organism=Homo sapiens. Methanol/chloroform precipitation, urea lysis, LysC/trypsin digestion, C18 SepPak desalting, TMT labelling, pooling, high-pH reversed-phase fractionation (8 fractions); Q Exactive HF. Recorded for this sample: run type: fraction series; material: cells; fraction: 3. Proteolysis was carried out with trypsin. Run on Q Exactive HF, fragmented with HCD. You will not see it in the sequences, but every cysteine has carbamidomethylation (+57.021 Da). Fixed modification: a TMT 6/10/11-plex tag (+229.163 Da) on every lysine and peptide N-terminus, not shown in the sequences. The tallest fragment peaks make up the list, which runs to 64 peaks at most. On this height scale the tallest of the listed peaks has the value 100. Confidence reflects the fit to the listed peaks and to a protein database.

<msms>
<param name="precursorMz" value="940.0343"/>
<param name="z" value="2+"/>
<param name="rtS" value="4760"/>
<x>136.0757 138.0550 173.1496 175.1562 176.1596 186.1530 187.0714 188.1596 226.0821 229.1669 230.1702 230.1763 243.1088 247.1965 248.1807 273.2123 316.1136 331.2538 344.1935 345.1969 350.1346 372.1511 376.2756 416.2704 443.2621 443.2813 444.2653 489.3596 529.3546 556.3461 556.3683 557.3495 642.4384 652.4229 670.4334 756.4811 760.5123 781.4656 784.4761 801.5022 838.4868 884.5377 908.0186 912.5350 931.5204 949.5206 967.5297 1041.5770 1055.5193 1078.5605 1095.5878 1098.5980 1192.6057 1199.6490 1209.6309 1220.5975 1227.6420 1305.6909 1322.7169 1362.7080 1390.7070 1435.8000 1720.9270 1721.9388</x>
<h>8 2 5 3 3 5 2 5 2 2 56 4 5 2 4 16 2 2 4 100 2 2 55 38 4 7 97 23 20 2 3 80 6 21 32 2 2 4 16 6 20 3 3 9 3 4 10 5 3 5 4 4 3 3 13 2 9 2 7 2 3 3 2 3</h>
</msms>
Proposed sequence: DVIINQEGEYIK
Match confidence: almost certain
Alternative assignments: -
PTMs: only the fixed ones | Molecular formula: C79[13C]8H141N17[15N]2O26 | Calculated mass: 1878.0504 Da | Error: +1.9 ppm | Backbone bonds with an ion: 11 of 11 | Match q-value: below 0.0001 | Stretches of unproven order: none
Labelled peaks:
y_1 376.2756
y_2 489.3596
y_3 652.4229
y_4 781.4656
y_5 838.4868
y_6 967.5297
y_7 1095.5878
y_8 1209.6309
y_9 1322.7169
y_10 1435.8000
b_1 345.1969
b_2 444.2653
b_3 557.3495
b_4 670.4334
b_5 784.4761
b_6 912.5350
b_7 1041.5770
b_8 1098.5980
b_9 1227.6420
b_10 1390.7070
y_6-18 949.5206
y_7-17 1078.5605
y_8-17 1192.6057
y_9-17 1305.6909
a_2 416.2704
a_3 529.3546
a_4 642.4384
a_5 756.4811
a_6 884.5377
a_9 1199.6490
a_10 1362.7080
prec-17(2+) 931.5204
internal EG 187.0714
internal NQ 243.1088
internal EGE 316.1136
internal GEY 350.1346
internal NQE 372.1511
immonium Y 136.0757
cleaved tag 230.1702